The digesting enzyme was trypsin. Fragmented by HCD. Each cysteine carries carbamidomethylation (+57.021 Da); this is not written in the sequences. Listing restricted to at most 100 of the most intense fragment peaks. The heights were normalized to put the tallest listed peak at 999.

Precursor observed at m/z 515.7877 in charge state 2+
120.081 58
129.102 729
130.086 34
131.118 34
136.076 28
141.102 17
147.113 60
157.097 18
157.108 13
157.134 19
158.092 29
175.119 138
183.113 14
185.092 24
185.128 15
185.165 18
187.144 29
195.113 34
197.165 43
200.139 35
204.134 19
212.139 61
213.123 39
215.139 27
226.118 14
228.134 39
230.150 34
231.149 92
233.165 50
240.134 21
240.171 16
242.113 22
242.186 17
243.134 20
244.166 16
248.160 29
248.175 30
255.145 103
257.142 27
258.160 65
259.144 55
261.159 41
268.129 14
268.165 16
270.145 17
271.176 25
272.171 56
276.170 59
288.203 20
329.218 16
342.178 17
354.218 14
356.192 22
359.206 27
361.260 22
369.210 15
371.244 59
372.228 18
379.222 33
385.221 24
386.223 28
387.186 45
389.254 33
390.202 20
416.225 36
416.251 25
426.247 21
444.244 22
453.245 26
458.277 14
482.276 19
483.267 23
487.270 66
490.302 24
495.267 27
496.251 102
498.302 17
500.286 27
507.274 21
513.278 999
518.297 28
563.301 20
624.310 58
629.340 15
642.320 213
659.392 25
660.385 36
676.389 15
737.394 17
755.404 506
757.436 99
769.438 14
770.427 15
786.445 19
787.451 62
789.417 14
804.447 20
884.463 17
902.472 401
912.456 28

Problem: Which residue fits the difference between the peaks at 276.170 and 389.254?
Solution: gap=113.084; residue=leucine or isoleucine (L/I); residue mass=113.084

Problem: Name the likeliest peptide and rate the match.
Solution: KFLQ(deam)PGSPR - near certain

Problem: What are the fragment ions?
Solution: 120.081 = immonium F | 157.097 = internal SP-CO | 157.108 = y(1)-H2O | 158.092 = y(1)-NH3 | 175.119 = y(1) | 185.092 = internal SP | 215.139 = internal LQ(deam)-CO | 233.165 = internal FL-CO | 242.113 = internal PGS | 243.134 = internal LQ(deam) | 248.175 = a(2) | 255.145 = y(2)-NH3 | 257.142 = y(5)^2+ | 258.160 = b(2)-H2O | 259.144 = b(2)-NH3 | 261.159 = internal FL | 272.171 = y(2) | 276.170 = b(2) | 342.178 = y(3)-NH3 | 359.206 = y(3) | 361.260 = a(3) | 371.244 = b(3)-H2O | 372.228 = b(3)-NH3 | 389.254 = b(3) | 390.202 = internal FLQ(deam) | 416.225 = y(4) | 490.302 = a(4) | 495.267 = y(5)-H2O | 496.251 = y(5)-NH3 | 500.286 = b(4)-H2O | 507.274 = precursor-NH3^2+ | 513.278 = y(5) | 518.297 = b(4) | 624.310 = y(6)-H2O | 642.320 = y(6) | 737.394 = y(7)-H2O | 755.404 = y(7) | 884.463 = y(8)-H2O | 902.472 = y(8)

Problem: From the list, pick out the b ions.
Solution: b2, b3 and b4.

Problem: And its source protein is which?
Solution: Glutathione S-transferase A1 (GSTA1, P08263), residues 196 to 204 (not unique: other genes encoding it, 2).

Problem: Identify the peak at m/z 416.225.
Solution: The m/z 416.225 peak is y(4), meaning the last 4 residues (GSPR), charge 1+.

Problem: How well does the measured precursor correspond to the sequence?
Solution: theoretical_mz=515.7876; error=+0.1 ppm.